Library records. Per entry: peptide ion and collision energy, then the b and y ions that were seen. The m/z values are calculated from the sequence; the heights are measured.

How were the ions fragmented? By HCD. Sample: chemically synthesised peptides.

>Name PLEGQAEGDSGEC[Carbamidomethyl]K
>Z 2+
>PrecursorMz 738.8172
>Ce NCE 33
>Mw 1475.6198
# mass;INTENSITY;ion
147.1128;225;y1
211.1441;1000;b2
307.1435;818;y2
340.1867;614;b3
397.2082;167;b4
436.1860;76;y3
493.2075;229;y4
525.2667;261;b5
580.2396;888;y5
596.3038;142;b6
690.2908;37;y13^2
695.2665;136;y6
725.3464;102;b7
752.2880;796;y7
881.3306;545;y8
897.3948;127;b9
952.3677;893;y9
1041.4484;33;b11
1080.4263;119;y10
1137.4478;929;y11
1170.4910;62;b12
1266.4902;925;y12
1379.5743;260;y13

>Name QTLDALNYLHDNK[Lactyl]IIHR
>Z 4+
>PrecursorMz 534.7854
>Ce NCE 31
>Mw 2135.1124
# mass;INTENSITY;ion
156.5926;81;y2^2
175.1190;858;y1
213.1346;134;y3^2
230.1135;182;b2
269.6766;25;y4^2
312.1779;689;y2
343.1976;23;b3
369.7347;8;y5^2
406.5632;31;y9^3
425.2619;1000;y3
458.2245;67;b4
484.2696;135;y7^2
498.9319;132;y11^3
529.2617;208;b5
538.3460;372;y4
552.7991;957;y8^2
560.3057;34;y13^3
571.2932;4;b14^3
585.3011;9;b10^2
598.6479;20;y14^3
609.3411;319;y9^2
642.3457;106;b6
690.8727;544;y10^2
699.8361;226;b12^2
738.4621;65;y5
747.8942;825;y11^2
756.3887;79;b7
804.4363;262;y12^2
839.9548;199;y13^2
852.5050;330;y6
897.4683;435;y14^2
967.5320;462;y7
1104.5908;175;y8
1380.7383;13;y10
1398.6648;63;b12
1494.7811;18;y11

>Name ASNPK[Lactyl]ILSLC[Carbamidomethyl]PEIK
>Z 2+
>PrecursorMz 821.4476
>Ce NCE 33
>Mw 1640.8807
# mass;INTENSITY;ion
147.1128;209;y1
159.0764;56;b2
260.1969;351;y2
273.1194;115;b3
370.1721;95;b4
389.2395;27;y3
486.2922;1000;y4
570.2882;188;b5
683.3723;125;b6
796.4564;53;b7

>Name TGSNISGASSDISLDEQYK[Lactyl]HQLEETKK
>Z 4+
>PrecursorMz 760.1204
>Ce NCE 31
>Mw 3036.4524
# mass;INTENSITY;ion
126.0900;12;y3^3
147.1128;401;y1
159.0764;203;b2
246.1084;64;b3
275.2078;52;y2
338.1856;21;y8^3
360.1514;116;b4
376.2554;19;y3
473.2354;199;b5
505.2980;56;y4
506.7747;68;y8^2
560.2675;145;b6
606.8328;88;y9^2
617.2889;152;b7
620.9828;17;y14^3
634.3406;73;y5
688.3260;133;b8
747.4247;119;y6
752.3937;30;y11^2
755.0411;31;y18^3
775.3581;154;b9
816.9150;195;y12^2
862.3901;36;b10
874.4285;345;y13^2
921.7579;49;b25^3
930.9705;180;y14^2
931.4577;184;y24^3
974.4866;1000;y15^2
977.4171;251;b11
979.4755;28;y26^3
1012.5422;98;y8
1031.0286;125;y16^2
1088.5420;71;y17^2
1132.0581;82;y18^2
1175.5741;104;y19^2
1177.5331;47;b13
1202.5668;17;b22^2
1212.6583;116;y9
1283.1194;54;y22^2
1290.6172;6;b14
1339.6614;32;y23^2
1375.7216;17;y10
1382.1332;11;b25^2
1632.8228;25;y12